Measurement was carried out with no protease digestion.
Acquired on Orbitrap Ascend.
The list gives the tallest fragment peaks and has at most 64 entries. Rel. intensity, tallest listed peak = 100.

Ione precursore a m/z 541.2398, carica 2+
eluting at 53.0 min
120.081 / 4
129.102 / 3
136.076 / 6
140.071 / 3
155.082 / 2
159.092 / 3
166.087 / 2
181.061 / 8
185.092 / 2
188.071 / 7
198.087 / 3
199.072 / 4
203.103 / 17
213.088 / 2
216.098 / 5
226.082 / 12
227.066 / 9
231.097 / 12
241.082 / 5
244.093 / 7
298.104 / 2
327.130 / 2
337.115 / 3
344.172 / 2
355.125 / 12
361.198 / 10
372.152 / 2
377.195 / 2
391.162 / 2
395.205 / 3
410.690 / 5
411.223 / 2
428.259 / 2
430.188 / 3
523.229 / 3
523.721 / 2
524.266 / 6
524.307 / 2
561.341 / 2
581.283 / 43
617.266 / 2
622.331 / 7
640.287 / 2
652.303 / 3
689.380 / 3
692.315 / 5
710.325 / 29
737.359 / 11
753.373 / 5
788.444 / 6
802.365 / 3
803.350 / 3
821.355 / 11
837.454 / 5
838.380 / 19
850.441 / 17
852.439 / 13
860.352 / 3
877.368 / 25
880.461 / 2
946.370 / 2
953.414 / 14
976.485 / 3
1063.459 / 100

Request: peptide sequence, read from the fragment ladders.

A neutral mass of 1080.465 Da follows from the precursor at m/z 541.2398 with charge 2+.

y series, read from the C-terminus, beginning at water plus a proton (19.018):
y2 361.198: +342.180 = a gap that fits R + W (order open)
y3 524.266: +163.068 = Y
y4 581.283: +57.017 = G
y5 710.325: +129.042 = E
y6 838.380: +128.055 = Q
y7 953.414: +115.034 = D
From the last y ion to the intact peptide (MH+): 128.06 = Q

b series, N-terminal end first, starting from the mass of a proton (1.007):
b2 244.093: +243.086 = a gap that fits D + Q, or E + N, or G + W (order open)
b3 372.152: +128.059 = Q

Result: QDQEGY(342.180 Da), incomplete where a mass is shown.

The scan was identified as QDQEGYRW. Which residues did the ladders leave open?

342.180: RW, 342.180 by calculation
The whole peptide comes to 1080.462 Da, against 1080.465 measured.

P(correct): 99%
Peak annotations:
ion	m/z
imm. Y	136.076
imm. W	159.092
a2	216.098
b2-H2O	226.082
b2-NH3	227.066
b2	244.093
y2-NH3	344.172
b3-NH3	355.125
y2	361.198
b3	372.152
internal GYR	377.195
y6-H2O^2+	410.690
b7-H2O^2+	430.188
y3	524.266
y4	581.283
y5-H2O	692.315
y5	710.325
y6-NH3	821.355
y6	838.380
b7-NH3	860.352
y7	953.414